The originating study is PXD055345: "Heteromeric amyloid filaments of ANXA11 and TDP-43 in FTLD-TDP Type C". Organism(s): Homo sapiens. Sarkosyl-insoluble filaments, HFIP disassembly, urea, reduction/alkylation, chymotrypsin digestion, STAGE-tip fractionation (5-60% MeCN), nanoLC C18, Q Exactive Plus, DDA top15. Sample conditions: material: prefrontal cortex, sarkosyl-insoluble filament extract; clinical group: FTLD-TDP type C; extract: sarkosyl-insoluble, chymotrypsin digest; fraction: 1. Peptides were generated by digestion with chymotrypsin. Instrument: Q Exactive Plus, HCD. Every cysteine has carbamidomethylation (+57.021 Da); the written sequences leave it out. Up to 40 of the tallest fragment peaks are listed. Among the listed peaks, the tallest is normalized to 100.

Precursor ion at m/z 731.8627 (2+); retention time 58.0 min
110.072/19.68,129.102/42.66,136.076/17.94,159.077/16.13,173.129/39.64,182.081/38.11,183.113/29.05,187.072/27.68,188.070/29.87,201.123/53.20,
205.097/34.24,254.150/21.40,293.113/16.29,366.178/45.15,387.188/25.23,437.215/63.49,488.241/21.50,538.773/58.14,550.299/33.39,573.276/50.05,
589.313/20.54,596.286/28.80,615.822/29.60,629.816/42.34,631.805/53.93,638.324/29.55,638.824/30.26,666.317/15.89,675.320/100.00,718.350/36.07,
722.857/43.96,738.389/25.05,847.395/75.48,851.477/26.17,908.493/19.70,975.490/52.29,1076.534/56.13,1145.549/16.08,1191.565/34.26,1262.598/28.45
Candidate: LSADTKEERDLW
Probability: 99%
Precursor mass error: +0.6 ppm | Share of listed intensity explained: 66% | Bond coverage: 10 of 11 | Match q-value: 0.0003
Matched peaks: 205.097: y1, 589.313: y4, 718.350: y5, 847.395: y6, 975.490: y7, 1076.534: y8, 538.773: y8^2, 1191.565: y9, 596.286: y9^2, 1262.598: y10, 631.805: y10^2, 675.320: y11^2, 201.123: b2, 387.188: b4, 1145.549: b10, 573.276: b10^2, 629.816: b11^2, 666.317: y11-H2O^2, 183.113: b2-H2O, 254.150: b3-H2O, 173.129: a2, 722.857: precursor-H2O^2, 159.077: internal-SA, 187.072: internal-AD